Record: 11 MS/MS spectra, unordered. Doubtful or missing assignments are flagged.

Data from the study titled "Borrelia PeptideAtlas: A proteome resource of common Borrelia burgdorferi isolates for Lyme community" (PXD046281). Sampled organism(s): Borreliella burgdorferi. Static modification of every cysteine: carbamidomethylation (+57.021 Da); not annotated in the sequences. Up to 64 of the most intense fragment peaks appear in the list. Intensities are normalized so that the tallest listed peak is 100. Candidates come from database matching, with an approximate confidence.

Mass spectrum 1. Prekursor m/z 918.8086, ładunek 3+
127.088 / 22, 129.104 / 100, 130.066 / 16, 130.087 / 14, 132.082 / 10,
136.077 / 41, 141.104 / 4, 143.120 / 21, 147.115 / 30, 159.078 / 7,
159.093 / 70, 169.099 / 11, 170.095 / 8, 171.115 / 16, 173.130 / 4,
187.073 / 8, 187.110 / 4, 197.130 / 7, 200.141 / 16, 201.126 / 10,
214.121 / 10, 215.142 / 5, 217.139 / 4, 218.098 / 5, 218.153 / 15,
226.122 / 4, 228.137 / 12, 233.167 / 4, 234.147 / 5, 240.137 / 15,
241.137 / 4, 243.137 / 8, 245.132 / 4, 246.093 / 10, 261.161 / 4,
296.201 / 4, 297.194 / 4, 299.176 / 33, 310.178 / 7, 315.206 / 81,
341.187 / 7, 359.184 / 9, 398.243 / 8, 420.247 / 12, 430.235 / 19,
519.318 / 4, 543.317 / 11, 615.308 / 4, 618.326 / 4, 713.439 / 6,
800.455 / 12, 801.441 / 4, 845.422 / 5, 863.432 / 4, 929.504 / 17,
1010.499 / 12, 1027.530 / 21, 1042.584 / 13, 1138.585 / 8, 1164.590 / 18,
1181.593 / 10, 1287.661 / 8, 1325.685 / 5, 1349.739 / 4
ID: no reliable match

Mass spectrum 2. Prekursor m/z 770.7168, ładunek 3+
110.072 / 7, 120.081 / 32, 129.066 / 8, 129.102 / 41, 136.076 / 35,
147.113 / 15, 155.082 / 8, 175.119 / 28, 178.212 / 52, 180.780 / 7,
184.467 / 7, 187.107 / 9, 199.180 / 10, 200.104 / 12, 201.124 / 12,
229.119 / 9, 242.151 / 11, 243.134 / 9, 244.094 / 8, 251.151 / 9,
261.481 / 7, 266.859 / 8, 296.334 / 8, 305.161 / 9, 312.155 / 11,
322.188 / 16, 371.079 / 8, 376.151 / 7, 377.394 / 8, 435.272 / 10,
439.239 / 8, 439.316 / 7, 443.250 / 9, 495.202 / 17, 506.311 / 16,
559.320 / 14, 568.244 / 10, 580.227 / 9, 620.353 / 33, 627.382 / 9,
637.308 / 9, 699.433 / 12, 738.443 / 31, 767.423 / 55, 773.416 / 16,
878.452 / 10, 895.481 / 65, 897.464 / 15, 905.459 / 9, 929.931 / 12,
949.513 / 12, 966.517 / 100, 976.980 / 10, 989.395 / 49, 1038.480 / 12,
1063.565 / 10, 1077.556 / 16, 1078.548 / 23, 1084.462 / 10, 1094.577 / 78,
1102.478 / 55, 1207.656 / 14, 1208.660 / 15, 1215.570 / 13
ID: M[Oxidation]YKEYEELIQAQFNAIFR as its M+1 isotope
Confidence: near certain
Alternatives: nothing close
Marked peaks:
110.072 / 7 <unknown>, 120.081 / 32 <Imm-F>, 129.066 / 8 <unknown>, 129.102 / 41 <unknown>, 136.076 / 35 <Imm-Y>,
147.113 / 15 <unknown>, 155.082 / 8 <unknown>, 175.119 / 28 <y(1)>, 178.212 / 52 <unknown>, 180.780 / 7 <unknown>,
184.467 / 7 <unknown>, 187.107 / 9 <unknown>, 199.180 / 10 <unknown>, 200.104 / 12 <internal QA>, 201.124 / 12 <unknown>,
229.119 / 9 <unknown>, 242.151 / 11 <internal IQ>, 243.134 / 9 <internal EL>, 244.094 / 8 <unknown>, 251.151 / 9 <unknown>,
261.481 / 7 <unknown>, 266.859 / 8 <unknown>, 296.334 / 8 <unknown>, 305.161 / 9 <y(2)-NH3>, 312.155 / 11 <unknown>,
322.188 / 16 <y(2)>, 371.079 / 8 <unknown>, 376.151 / 7 <unknown>, 377.394 / 8 <unknown>, 435.272 / 10 <y(3)>,
439.239 / 8 <unknown>, 439.316 / 7 <unknown>, 443.250 / 9 <unknown>, 495.202 / 17 <b(7)++>, 506.311 / 16 <y(4)>,
559.320 / 14 <unknown>, 568.244 / 10 <b(4)>, 580.227 / 9 <unknown>, 620.353 / 33 <y(5)>, 627.382 / 9 <unknown>,
637.308 / 9 <unknown>, 699.433 / 12 <unknown>, 738.443 / 31 <unknown>, 767.423 / 55 <y(6)>, 773.416 / 16 <unknown>,
878.452 / 10 <y(7)-NH3>, 895.481 / 65 <y(7)>, 897.464 / 15 <unknown>, 905.459 / 9 <unknown>, 929.931 / 12 <unknown>,
949.513 / 12 <unknown>, 966.517 / 100 <y(8)>, 976.980 / 10 <unknown>, 989.395 / 49 <b(7)>, 1038.480 / 12 <b(8)-CH4SO>,
1063.565 / 10 <unknown>, 1077.556 / 16 <y(9)-NH3>, 1078.548 / 23 <y(9)-NH3 M+1>, 1084.462 / 10 <b(8)-H2O>, 1094.577 / 78 <y(9)>,
1102.478 / 55 <b(8)>, 1207.656 / 14 <y(10)>, 1208.660 / 15 <y(10) M+1>, 1215.570 / 13 <b(9)>

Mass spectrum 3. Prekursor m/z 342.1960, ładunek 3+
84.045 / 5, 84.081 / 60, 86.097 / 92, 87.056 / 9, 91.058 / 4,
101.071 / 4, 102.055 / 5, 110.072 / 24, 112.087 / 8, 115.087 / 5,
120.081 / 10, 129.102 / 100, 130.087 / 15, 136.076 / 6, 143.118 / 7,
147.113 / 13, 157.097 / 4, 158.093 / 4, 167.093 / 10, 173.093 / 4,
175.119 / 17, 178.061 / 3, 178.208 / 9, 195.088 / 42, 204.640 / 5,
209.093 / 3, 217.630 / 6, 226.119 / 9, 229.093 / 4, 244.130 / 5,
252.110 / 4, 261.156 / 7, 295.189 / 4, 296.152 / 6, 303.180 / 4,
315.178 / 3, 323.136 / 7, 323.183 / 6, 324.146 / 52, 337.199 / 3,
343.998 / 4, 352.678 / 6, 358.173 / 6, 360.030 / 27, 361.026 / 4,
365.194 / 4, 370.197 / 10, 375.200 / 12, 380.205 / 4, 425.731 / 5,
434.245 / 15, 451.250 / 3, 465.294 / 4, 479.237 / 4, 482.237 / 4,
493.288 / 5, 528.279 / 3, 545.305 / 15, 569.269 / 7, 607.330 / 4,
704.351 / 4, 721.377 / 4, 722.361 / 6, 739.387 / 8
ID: [Acetyl]-LKGHGINNK as its M+2 isotope
Confidence: very likely
Alternatives: nothing close
Marked peaks:
84.045 / 5 <unknown>, 84.081 / 60 <Imm-K-NH3>, 86.097 / 92 <Imm-L/I>, 87.056 / 9 <Imm-N>, 91.058 / 4 <unknown>,
101.071 / 4 <unknown>, 102.055 / 5 <unknown>, 110.072 / 24 <Imm-H>, 112.087 / 8 <unknown>, 115.087 / 5 <unknown>,
120.081 / 10 <unknown>, 129.102 / 100 <y(1)-H2O>, 130.087 / 15 <y(1)-NH3>, 136.076 / 6 <unknown>, 143.118 / 7 <unknown>,
147.113 / 13 <y(1)>, 157.097 / 4 <unknown>, 158.093 / 4 <unknown>, 167.093 / 10 <unknown>, 173.093 / 4 <unknown>,
175.119 / 17 <unknown>, 178.061 / 3 <unknown>, 178.208 / 9 <unknown>, 195.088 / 42 <unknown>, 204.640 / 5 <unknown>,
209.093 / 3 <unknown>, 217.630 / 6 <unknown>, 226.119 / 9 <unknown>, 229.093 / 4 <unknown>, 244.130 / 5 <y(2)-NH3>,
252.110 / 4 <internal GHG>, 261.156 / 7 <y(2)>, 295.189 / 4 <unknown>, 296.152 / 6 <unknown>, 303.180 / 4 <unknown>,
315.178 / 3 <unknown>, 323.136 / 7 <unknown>, 323.183 / 6 <internal KGH>, 324.146 / 52 <unknown>, 337.199 / 3 <unknown>,
343.998 / 4 <unknown>, 352.678 / 6 <unknown>, 358.173 / 6 <y(3)-NH3>, 360.030 / 27 <unknown>, 361.026 / 4 <unknown>,
365.194 / 4 <internal GHGI>, 370.197 / 10 <y(7)++>, 375.200 / 12 <y(3)>, 380.205 / 4 <internal KGHG>, 425.731 / 5 <y(8)-NH3++>,
434.245 / 15 <y(8)++>, 451.250 / 3 <unknown>, 465.294 / 4 <unknown>, 479.237 / 4 <unknown>, 482.237 / 4 <unknown>,
493.288 / 5 <unknown>, 528.279 / 3 <y(5)-NH3>, 545.305 / 15 <y(5)>, 569.269 / 7 <unknown>, 607.330 / 4 <unknown>,
704.351 / 4 <unknown>, 721.377 / 4 <unknown>, 722.361 / 6 <y(7)-NH3>, 739.387 / 8 <y(7)>

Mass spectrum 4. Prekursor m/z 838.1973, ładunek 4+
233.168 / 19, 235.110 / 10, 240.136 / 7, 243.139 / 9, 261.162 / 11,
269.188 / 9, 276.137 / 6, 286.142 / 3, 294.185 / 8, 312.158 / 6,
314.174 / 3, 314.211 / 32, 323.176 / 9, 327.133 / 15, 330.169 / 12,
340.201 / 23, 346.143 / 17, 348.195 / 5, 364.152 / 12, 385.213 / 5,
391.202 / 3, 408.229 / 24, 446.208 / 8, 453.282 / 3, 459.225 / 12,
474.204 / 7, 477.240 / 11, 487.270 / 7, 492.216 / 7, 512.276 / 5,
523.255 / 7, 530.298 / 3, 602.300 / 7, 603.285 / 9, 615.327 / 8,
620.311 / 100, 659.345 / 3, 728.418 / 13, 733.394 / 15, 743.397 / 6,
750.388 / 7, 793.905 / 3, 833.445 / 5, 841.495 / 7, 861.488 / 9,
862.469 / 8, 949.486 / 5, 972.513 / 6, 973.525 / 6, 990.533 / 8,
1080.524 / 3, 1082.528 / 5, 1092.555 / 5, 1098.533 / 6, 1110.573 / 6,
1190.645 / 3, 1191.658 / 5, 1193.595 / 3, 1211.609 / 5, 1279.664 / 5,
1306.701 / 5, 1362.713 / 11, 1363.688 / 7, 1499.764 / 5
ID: not identified

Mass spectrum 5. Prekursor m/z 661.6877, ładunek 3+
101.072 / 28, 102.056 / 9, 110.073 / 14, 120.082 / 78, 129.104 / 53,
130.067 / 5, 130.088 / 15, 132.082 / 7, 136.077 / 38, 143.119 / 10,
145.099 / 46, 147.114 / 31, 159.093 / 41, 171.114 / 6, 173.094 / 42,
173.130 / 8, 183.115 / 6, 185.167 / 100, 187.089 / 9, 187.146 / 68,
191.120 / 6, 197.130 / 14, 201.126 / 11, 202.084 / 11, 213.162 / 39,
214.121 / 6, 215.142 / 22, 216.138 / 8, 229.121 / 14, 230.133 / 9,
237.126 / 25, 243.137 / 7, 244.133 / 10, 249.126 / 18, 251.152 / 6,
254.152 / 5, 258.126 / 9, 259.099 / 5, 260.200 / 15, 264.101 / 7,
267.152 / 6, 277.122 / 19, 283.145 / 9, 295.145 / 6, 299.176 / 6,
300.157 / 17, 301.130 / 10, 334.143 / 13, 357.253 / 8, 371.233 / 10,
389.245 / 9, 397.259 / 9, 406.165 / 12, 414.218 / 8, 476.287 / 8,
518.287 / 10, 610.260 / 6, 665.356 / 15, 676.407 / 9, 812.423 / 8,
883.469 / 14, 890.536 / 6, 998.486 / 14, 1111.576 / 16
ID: no peptide assigned

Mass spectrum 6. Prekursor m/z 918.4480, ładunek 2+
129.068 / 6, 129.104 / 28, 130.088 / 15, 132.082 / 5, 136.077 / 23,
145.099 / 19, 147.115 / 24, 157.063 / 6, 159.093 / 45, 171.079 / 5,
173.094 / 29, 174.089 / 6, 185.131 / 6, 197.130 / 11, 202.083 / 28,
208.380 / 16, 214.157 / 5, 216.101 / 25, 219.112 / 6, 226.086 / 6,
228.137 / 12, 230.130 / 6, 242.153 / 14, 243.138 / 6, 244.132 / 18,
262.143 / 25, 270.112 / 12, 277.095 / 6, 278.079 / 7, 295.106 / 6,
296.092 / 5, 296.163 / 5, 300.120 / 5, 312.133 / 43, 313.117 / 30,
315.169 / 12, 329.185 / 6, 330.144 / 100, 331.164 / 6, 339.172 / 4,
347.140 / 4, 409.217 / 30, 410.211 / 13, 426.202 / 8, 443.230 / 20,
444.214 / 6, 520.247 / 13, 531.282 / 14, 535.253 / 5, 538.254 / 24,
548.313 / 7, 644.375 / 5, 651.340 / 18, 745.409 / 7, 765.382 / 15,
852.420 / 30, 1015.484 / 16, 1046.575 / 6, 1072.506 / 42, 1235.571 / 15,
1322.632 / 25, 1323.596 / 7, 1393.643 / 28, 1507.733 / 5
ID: no reliable match

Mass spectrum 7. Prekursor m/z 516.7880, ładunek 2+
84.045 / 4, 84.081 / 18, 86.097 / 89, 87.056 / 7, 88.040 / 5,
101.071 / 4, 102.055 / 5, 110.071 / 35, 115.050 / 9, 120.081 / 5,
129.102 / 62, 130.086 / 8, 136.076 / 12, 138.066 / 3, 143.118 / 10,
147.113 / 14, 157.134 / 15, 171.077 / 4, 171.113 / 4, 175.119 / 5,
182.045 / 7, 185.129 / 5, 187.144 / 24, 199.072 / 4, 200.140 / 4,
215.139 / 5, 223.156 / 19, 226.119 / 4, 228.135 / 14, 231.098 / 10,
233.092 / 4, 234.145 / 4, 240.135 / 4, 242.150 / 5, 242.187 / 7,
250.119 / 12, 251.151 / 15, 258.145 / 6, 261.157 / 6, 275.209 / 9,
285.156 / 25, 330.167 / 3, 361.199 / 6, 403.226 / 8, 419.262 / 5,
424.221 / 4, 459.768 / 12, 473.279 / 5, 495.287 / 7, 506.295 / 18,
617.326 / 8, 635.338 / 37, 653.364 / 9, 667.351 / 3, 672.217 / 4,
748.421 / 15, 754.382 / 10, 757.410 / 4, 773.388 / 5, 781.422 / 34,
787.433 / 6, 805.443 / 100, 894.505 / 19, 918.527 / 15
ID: [Acetyl]-AIGIESGSKK as its M+1 isotope
Confidence: very likely
Alternatives: nothing close
Marked peaks:
84.045 / 4 <Imm-E-H2O>, 84.081 / 18 <Imm-K-NH3>, 86.097 / 89 <Imm-L/I>, 87.056 / 7 <unknown>, 88.040 / 5 <unknown>,
101.071 / 4 <unknown>, 102.055 / 5 <Imm-E>, 110.071 / 35 <unknown>, 115.050 / 9 <unknown>, 120.081 / 5 <unknown>,
129.102 / 62 <y(1)-H2O>, 130.086 / 8 <y(1)-NH3>, 136.076 / 12 <unknown>, 138.066 / 3 <unknown>, 143.118 / 10 <internal IG-CO>,
147.113 / 14 <y(1)>, 157.134 / 15 <unknown>, 171.077 / 4 <unknown>, 171.113 / 4 <internal IG>, 175.119 / 5 <unknown>,
182.045 / 7 <unknown>, 185.129 / 5 <unknown>, 187.144 / 24 <unknown>, 199.072 / 4 <unknown>, 200.140 / 4 <unknown>,
215.139 / 5 <unknown>, 223.156 / 19 <unknown>, 226.119 / 4 <unknown>, 228.135 / 14 <unknown>, 231.098 / 10 <unknown>,
233.092 / 4 <unknown>, 234.145 / 4 <unknown>, 240.135 / 4 <unknown>, 242.150 / 5 <unknown>, 242.187 / 7 <unknown>,
250.119 / 12 <unknown>, 251.151 / 15 <unknown>, 258.145 / 6 <unknown>, 261.157 / 6 <unknown>, 275.209 / 9 <y(2)>,
285.156 / 25 <unknown>, 330.167 / 3 <internal IES>, 361.199 / 6 <unknown>, 403.226 / 8 <y(8)++>, 419.262 / 5 <y(4)>,
424.221 / 4 <unknown>, 459.768 / 12 <y(9)++>, 473.279 / 5 <unknown>, 495.287 / 7 <unknown>, 506.295 / 18 <y(5)>,
617.326 / 8 <y(6)-H2O>, 635.338 / 37 <y(6)>, 653.364 / 9 <unknown>, 667.351 / 3 <unknown>, 672.217 / 4 <unknown>,
748.421 / 15 <y(7)>, 754.382 / 10 <unknown>, 757.410 / 4 <unknown>, 773.388 / 5 <unknown>, 781.422 / 34 <unknown>,
787.433 / 6 <y(8)-H2O>, 805.443 / 100 <y(8)>, 894.505 / 19 <unknown>, 918.527 / 15 <y(9)>

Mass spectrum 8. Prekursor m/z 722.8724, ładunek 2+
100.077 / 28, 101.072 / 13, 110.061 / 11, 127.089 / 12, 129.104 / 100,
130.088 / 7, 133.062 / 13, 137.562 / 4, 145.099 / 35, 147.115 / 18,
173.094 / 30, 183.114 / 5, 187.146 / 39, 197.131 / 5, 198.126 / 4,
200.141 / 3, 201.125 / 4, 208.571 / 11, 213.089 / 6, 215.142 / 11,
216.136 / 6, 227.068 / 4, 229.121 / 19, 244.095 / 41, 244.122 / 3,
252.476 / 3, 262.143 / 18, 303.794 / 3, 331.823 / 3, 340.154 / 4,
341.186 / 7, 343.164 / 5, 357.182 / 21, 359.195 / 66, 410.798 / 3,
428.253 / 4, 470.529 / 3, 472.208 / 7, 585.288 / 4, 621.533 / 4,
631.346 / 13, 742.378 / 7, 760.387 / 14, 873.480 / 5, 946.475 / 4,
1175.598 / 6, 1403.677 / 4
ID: no reliable match

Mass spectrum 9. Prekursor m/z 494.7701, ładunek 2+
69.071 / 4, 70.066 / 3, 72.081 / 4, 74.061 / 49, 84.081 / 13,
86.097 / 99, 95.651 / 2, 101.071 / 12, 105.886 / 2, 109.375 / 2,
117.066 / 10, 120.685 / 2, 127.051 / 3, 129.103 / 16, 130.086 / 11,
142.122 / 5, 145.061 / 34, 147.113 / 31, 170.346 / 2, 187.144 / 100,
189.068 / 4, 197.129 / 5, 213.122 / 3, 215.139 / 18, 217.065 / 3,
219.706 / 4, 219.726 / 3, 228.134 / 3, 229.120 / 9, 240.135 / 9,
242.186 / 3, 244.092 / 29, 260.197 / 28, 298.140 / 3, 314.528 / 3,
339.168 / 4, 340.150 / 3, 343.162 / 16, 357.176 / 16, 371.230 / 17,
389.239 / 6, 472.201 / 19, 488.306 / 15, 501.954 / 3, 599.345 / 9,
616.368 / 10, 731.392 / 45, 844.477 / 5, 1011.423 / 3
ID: [Acetyl]-TIDQVELK as its M+1 isotope
Confidence: near certain
Alternatives: nothing close
Marked peaks:
69.071 / 4 <unknown>, 70.066 / 3 <unknown>, 72.081 / 4 <Imm-V>, 74.061 / 49 <Imm-T>, 84.081 / 13 <Imm-K-NH3>,
86.097 / 99 <Imm-L/I>, 95.651 / 2 <unknown>, 101.071 / 12 <Imm-Q>, 105.886 / 2 <unknown>, 109.375 / 2 <unknown>,
117.066 / 10 <unknown>, 120.685 / 2 <unknown>, 127.051 / 3 <unknown>, 129.103 / 16 <y(1)-H2O>, 130.086 / 11 <y(1)-NH3>,
142.122 / 5 <unknown>, 145.061 / 34 <unknown>, 147.113 / 31 <y(1)>, 170.346 / 2 <unknown>, 187.144 / 100 <unknown>,
189.068 / 4 <unknown>, 197.129 / 5 <unknown>, 213.122 / 3 <unknown>, 215.139 / 18 <unknown>, 217.065 / 3 <unknown>,
219.706 / 4 <unknown>, 219.726 / 3 <unknown>, 228.134 / 3 <unknown>, 229.120 / 9 <unknown>, 240.135 / 9 <unknown>,
242.186 / 3 <y(2)-H2O>, 244.092 / 29 <unknown>, 260.197 / 28 <y(2)>, 298.140 / 3 <unknown>, 314.528 / 3 <unknown>,
339.168 / 4 <unknown>, 340.150 / 3 <unknown>, 343.162 / 16 <internal DQV>, 357.176 / 16 <internal IDQ>, 371.230 / 17 <y(3)-H2O>,
389.239 / 6 <y(3)>, 472.201 / 19 <internal DQVE>, 488.306 / 15 <y(4)>, 501.954 / 3 <unknown>, 599.345 / 9 <y(5)-NH3>,
616.368 / 10 <y(5)>, 731.392 / 45 <y(6)>, 844.477 / 5 <y(7)>, 1011.423 / 3 <unknown>

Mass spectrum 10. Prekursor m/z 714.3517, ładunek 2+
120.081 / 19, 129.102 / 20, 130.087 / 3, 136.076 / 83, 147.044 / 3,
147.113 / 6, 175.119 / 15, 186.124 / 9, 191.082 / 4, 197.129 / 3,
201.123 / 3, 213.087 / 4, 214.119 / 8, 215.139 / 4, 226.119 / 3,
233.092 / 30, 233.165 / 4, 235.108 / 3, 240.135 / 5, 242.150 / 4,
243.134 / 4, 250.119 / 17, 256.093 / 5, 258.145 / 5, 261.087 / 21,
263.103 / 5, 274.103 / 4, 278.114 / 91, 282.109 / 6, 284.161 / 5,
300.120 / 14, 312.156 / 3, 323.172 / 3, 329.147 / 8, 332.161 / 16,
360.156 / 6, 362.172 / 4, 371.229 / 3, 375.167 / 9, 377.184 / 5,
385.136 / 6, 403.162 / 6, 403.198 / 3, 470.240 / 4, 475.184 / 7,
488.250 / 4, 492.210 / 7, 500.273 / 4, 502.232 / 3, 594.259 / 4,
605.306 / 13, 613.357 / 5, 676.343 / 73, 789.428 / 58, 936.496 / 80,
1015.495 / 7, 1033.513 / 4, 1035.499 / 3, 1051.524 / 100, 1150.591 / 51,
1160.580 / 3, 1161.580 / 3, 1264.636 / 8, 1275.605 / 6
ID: no peptide assigned

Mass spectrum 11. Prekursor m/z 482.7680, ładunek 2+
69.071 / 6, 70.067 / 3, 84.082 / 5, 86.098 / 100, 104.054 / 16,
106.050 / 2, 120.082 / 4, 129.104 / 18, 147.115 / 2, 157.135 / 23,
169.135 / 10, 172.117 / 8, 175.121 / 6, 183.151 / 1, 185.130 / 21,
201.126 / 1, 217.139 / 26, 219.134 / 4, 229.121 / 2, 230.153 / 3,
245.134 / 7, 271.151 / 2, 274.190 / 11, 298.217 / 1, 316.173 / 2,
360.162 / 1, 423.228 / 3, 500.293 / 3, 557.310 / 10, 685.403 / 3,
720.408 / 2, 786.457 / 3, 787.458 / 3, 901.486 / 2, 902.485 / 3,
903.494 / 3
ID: no reliable match